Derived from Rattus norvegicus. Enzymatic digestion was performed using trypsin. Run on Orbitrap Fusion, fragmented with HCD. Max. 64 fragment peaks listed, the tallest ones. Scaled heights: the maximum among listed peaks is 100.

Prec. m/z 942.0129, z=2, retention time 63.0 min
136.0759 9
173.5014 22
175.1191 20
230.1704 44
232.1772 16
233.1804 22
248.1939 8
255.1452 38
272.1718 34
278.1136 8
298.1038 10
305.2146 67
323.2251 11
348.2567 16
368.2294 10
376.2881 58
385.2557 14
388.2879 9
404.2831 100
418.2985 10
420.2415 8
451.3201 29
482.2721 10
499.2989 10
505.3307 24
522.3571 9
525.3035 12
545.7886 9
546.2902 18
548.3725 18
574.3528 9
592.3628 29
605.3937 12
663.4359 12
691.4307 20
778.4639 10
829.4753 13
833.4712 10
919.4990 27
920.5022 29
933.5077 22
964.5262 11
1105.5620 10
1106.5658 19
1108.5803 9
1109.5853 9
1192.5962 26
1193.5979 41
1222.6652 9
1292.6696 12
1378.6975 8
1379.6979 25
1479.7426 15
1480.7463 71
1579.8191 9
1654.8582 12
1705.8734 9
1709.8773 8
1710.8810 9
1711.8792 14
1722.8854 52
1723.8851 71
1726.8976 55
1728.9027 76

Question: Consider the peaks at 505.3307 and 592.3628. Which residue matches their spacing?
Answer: The difference is 87.0321, which corresponds to serine (S), residue mass 87.0320.

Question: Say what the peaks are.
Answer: 136.0759 immonium Y | 175.1191 y1 | 255.1452 y2-17 | 272.1718 y2 | 278.1136 YN internal | 305.2146 cleaved tag | 368.2294 y3-17 | 376.2881 a1 | 385.2557 y3 | 404.2831 b1 | 482.2721 y4-17 | 499.2989 y4 | 505.3307 b2 | 574.3528 b3-18 | 592.3628 b3 | 663.4359 a4 | 691.4307 b4 | 778.4639 b5 | 919.4990 y8 | 920.5022 y8 M+1 | 933.5077 parent-17^2 | 964.5262 b7 | 1105.5620 y10 | 1108.5803 b9 | 1109.5853 b9 M+1 | 1192.5962 y11 | 1378.6975 y13 | 1479.7426 y14

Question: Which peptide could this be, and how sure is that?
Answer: [TMTpro]-VTSVSGESGLYNLPR [high]

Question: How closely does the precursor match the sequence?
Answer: Taking 942.0133 as the calculated m/z, the error equals -0.4 ppm.

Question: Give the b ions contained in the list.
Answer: b1, b2, b3, b4, b5, b7 and b9.

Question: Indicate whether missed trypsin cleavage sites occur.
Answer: No site was missed.